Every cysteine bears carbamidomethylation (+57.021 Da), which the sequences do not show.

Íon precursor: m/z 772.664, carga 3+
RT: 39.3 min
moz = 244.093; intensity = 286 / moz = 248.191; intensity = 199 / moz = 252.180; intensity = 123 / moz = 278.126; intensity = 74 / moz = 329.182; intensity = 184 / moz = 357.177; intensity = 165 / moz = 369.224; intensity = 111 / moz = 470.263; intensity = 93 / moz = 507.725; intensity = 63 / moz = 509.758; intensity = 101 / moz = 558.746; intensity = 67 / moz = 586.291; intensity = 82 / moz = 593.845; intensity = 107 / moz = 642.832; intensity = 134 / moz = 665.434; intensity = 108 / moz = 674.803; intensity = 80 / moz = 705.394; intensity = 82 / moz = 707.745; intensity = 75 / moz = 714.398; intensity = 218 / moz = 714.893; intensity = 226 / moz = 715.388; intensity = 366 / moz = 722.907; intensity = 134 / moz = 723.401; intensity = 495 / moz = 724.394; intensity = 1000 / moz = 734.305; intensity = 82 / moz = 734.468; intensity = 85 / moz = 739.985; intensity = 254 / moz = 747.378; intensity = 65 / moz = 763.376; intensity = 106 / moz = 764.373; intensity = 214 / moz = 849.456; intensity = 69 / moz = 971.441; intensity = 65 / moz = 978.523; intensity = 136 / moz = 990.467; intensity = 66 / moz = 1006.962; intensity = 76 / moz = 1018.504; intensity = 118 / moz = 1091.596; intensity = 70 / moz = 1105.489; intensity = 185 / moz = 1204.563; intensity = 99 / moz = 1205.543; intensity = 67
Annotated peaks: 369.224 = y3, 747.378 = y6, 990.467 = y8, 1105.489 = y9, 1204.563 = y10, 278.126 = b3-98, 507.725 = b10-98(2+)
Proposed sequence: S[+79.9663]HAENPTASHVDNEYSQPPR
P(correct): 85%
Other candidates: n/a
Elemental formula: C93H139N30O38P
Cleavages seen: 5 of 19
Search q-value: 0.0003
Protein: T-cell surface glycoprotein CD5 (CD5, P06127)
Location: 439-458
Observed mass: 2314.970 Da
Residues the ladder does not order: S1-H10, N13-E14, Y15-Q17, P18-R20

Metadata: Sample species: Homo sapiens. Experimental condition: strain: Jurkat (CD22BBz CAR clone) co-incubated with NALM6; material: cells; time: 15 min co-incubation; extract: phosphopeptides (TiO2 and Fe-NTA enrichment); fraction: high pH fraction 11. Digest: trypsin. MS instrument: Q Exactive HF-X | fragmentation: HCD.